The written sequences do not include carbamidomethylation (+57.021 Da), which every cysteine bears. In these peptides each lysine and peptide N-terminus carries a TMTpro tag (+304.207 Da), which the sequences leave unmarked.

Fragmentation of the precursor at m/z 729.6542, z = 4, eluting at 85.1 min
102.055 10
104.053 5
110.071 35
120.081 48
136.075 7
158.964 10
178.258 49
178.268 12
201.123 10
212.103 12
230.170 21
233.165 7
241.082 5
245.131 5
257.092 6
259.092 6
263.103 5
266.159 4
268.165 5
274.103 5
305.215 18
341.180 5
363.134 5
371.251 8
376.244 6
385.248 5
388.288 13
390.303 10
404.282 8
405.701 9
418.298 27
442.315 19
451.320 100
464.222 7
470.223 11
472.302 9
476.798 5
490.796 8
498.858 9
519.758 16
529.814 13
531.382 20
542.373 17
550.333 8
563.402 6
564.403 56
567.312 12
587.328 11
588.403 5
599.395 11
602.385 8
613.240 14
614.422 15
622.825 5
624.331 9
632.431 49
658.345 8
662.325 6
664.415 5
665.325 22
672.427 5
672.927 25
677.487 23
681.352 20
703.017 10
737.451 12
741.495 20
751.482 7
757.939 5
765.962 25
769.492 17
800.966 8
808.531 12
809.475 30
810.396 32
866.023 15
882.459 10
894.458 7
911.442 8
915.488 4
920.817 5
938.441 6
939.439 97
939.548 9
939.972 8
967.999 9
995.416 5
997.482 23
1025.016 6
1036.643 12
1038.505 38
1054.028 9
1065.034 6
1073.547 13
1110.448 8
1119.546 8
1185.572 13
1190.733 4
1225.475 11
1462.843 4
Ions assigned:
mz,ion
451.320,y1 +K
442.315,y2++ +K
498.858,y3++ +L
542.373,y4++ +S
599.395,y5++ +N
672.927,y6++ +F
737.451,y7++ +E
765.962,y8++ +G
809.475,y9++ +S
866.023,y10++ +L
939.548,y11++ +F
567.312,b2 +FD
624.331,b3 +G
681.352,b4 +G
810.396,b5 +E
939.439,b6 +E
1038.505,b7 +V
1185.572,b8 +F
664.415,y6-NH3++
800.966,y9-NH3++
911.442,a6
274.103,SGE internal
102.055,immonium E
120.081,immonium F
305.215,tag ion
Rank 1: FDGGEEVFLSGEFNSLKK
Match confidence: 99%
Chemical formula: C115[13C]21H210N24[15N]6O39; Share of listed intensity explained: 41%; Cleavages seen: 16 of 17; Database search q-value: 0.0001; Protein: 2,4-dienoyl-CoA reductase [(3E)-enoyl-CoA-producing], mitochondrial (Decr1, Q9CQ62); Residues: 299-316; Neutral mass: 2914.588 Da; Order not fixed by the main ion series: F1-D2

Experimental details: Derived from Mus musculus. Sample details: material: heart. For digestion, trypsin was used. Fragmentation by HCD; spectra measured on Orbitrap Fusion Lumos.